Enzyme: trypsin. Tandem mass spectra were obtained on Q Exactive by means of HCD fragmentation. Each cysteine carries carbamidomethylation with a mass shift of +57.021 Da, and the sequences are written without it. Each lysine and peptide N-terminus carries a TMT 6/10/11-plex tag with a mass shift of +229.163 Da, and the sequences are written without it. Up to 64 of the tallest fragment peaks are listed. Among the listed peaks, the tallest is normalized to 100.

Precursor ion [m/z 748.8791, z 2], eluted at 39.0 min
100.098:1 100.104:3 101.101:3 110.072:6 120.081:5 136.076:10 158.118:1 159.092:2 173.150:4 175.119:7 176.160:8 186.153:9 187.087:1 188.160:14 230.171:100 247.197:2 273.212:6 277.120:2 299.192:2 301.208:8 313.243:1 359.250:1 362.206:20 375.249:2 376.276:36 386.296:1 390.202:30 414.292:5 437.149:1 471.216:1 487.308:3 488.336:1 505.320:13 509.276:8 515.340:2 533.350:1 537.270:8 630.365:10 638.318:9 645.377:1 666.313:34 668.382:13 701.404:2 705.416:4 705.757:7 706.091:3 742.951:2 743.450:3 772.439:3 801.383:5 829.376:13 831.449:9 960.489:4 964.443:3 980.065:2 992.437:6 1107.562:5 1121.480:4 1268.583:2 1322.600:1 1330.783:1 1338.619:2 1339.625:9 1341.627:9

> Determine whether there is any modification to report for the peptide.
No reportable modification.

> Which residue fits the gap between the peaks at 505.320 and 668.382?
The spacing comes out at 163.062. That corresponds to tyrosine (Y), residue mass 163.063.

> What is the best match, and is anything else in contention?
CFEYYEK (0.99)

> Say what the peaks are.
120.081	imm(F)
136.076	imm(Y)
230.171	tag ion
277.120	FE internal
359.250	y1-NH3+
362.206	a1+
376.276	y1+
390.202	b1+
487.308	y2-H2O+
505.320	y2+
509.276	a2+
537.270	b2+
638.318	a3+
666.313	b3+
668.382	y3+
801.383	a4+
829.376	b4+
831.449	y4+
960.489	y5+
964.443	a5+
992.437	b5+
1107.562	y6+
1121.480	b6+
Looks chimeric with: AITDAAM(+15.99)M(+15.99)AEELKK [z=3] - b2+ 414.292, b3+ 515.340, b4+ 630.365, b5+ 701.404, b6+ 772.439